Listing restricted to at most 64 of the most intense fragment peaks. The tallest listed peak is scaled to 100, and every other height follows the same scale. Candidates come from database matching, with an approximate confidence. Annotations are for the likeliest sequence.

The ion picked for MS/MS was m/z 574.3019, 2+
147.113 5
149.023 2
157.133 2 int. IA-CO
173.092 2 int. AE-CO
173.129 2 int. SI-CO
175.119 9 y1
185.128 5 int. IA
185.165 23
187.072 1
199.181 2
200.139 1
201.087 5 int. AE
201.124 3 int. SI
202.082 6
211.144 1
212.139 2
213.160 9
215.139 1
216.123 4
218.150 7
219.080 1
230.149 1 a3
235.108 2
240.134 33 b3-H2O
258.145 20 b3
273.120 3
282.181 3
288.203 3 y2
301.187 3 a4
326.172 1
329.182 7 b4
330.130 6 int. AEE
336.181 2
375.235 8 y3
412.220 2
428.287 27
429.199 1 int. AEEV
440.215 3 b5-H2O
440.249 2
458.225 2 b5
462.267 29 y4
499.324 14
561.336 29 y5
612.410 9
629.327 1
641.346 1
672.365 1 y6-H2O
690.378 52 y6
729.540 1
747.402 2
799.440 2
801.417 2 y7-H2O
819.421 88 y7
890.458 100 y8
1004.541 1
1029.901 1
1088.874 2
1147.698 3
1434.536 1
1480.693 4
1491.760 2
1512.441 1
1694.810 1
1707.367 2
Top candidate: GSIAEEVSSIR
Probability: 0.99
Alternatives: none
Calculated monoisotopic mass: 1146.5881 Da
Mass error: +1.0 ppm
Matched intensity: 73%
Cleavages seen: 8 of 10
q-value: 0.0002
Protein match: NFX1-type zinc finger-containing protein 1 (Znfx1, Q8R151)
Location: 1773-1783
Measured neutral mass: 1146.589 Da

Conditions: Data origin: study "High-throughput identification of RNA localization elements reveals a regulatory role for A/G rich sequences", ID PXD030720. The origin of the sample is Mus musculus. Desthiobiotinylated in vitro transcribed RNA probes on streptavidin beads incubated with differentiated CAD or N2a cell lysate; eluates TCA-precipitated, microwave-assisted trypsin digestion; nanoAcquity UPLC with Q Exactive, HCD; MaxQuant label-free. Recorded for this sample: material: RNA pull-down eluate from differentiated neuronal cell lysate; extract: desthiobiotinylated RNA affinity purification. The enzyme used for digestion was trypsin. Instrument: Q Exactive HF. The software merged each recognised isotope cluster into one peak at charge 1.